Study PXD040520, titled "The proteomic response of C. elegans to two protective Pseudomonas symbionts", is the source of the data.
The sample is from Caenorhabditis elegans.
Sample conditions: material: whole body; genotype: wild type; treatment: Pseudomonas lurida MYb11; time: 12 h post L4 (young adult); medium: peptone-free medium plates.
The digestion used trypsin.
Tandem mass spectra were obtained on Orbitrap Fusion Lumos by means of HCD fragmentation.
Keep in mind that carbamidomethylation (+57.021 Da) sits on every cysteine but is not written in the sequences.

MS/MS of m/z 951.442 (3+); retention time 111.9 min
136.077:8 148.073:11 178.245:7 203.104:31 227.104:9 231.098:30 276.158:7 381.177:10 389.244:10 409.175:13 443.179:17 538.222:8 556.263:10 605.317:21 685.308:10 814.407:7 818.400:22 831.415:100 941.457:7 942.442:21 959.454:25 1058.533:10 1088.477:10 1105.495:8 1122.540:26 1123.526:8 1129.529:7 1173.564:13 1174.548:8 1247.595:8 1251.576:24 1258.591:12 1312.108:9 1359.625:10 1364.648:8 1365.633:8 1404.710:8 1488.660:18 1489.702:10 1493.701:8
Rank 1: TEEGLICRVN(deam)GEEIEYQPESEIEK
Conf.: 0.98
Not ruled out: none close
PTMs: deamidation on N10
Chemical formula: C120H190N30O48S
Calculated mass: 2851.3069 Da
Bond coverage: 13 of 23
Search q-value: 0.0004
Order taken from the database: T1-E2, E3-I6, C7-R8, G11-E12, Y16-Q17, P18-E19, S20-E21, E23-K24
Peaks accounted for: [(831.415, "y7"), (203.104, "a2"), (231.098, "b2"), (1122.540, "y9"), (959.454, "b8"), (1251.576, "y10"), (605.317, "y5"), (942.442, "b8-NH3"), (1488.660, "b13"), (443.179, "int PESE"), (1173.564, "b10"), (389.244, "y3"), (685.308, "int PESEIE"), (556.263, "int PESEI"), (1058.533, "b9"), (1359.625, "b12"), (227.104, "int PE"), (136.077, "immonium Y"), (1364.648, "y11"), (1493.701, "y12"), (1105.495, "y18²⁺"), (941.457, "b8-H2O"), (276.158, "y2")]